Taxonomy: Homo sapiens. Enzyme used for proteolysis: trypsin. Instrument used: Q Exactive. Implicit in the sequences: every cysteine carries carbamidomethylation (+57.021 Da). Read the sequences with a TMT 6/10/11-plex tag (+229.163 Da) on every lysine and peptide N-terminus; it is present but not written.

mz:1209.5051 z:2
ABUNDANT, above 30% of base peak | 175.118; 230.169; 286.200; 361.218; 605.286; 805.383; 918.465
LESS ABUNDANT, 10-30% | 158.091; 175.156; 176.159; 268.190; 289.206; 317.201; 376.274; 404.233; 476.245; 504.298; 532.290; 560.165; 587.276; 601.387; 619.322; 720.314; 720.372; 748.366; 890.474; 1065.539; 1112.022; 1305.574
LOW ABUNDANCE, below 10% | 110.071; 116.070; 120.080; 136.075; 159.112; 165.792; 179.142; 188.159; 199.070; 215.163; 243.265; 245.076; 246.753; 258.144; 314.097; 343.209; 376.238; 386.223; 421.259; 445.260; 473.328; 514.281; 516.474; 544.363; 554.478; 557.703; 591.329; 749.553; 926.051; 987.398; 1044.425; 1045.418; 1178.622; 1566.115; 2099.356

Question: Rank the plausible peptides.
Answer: SSQSEGIFLGS[+79.9663]ES[+79.9663]DEDSVR
Conf.: very strong, 99%
Lower-ranked matches: none

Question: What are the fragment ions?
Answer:
imm(F)	120.080
y1-17	158.091
y1	175.118
cleaved tag	230.169
int DE	245.076
a1	289.206
b1	317.201
y3-18	343.209
y3	361.218
a2	376.238
b2-18	386.223
b2	404.233
y4	476.245
a3	504.298
b3-18	514.281
b3	532.290
y5-18	587.276
a4	591.329
y5	605.286
b4	619.322
y6	720.314
a5	720.372
b5	748.366
b6	805.383
a7	890.474
b7	918.465
b8	1065.539
b9	1178.622

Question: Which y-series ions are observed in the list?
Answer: y1, y3, y4, y5 and y6.

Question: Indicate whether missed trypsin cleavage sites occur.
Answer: Missed sites: 0.